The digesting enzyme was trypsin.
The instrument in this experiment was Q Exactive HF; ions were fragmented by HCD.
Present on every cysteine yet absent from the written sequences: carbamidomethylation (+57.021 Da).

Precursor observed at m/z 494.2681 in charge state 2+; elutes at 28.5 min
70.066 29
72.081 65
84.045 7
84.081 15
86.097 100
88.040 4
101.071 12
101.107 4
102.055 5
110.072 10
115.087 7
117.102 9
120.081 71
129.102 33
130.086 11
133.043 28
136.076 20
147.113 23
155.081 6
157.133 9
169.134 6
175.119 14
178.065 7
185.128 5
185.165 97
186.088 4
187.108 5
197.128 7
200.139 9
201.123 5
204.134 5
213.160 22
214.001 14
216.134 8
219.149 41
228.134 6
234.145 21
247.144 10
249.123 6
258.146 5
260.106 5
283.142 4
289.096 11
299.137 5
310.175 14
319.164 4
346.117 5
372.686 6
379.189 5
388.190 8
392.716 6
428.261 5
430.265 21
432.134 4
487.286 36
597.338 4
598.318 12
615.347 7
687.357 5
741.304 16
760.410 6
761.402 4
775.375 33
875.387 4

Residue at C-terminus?
Lysine, K.

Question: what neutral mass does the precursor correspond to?
It is 986.522 Da, since (m/z − 1.00728) × 2 gives that value.

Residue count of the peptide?
The peptide has 9 residues.

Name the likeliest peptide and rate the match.
LVCQGPVSK 99%

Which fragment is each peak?
immonium P at 70.07, immonium V at 72.08, immonium Q-NH3 at 84.05, immonium K-NH3 at 84.08, immonium L/I at 86.10, immonium Q at 101.07, immonium K at 101.11, y1-H2O at 129.10, y1-NH3 at 130.09, immonium C(cam) at 133.04, y1 at 147.11, int GP at 155.08, int PV-CO at 169.13, a2 at 185.17, int QG at 186.09, int VS at 187.11, int PV at 197.13, b2 at 213.16, y2-H2O at 216.13, y2 at 234.15, int VC at 260.11, int QGP at 283.14, int CQ at 289.10, int CQG at 346.12, y7-H2O(2+) at 379.19, y7(2+) at 388.19, y4 at 430.27, y5 at 487.29, y6-H2O at 597.34, y6-NH3 at 598.32, y6 at 615.35, y7 at 775.38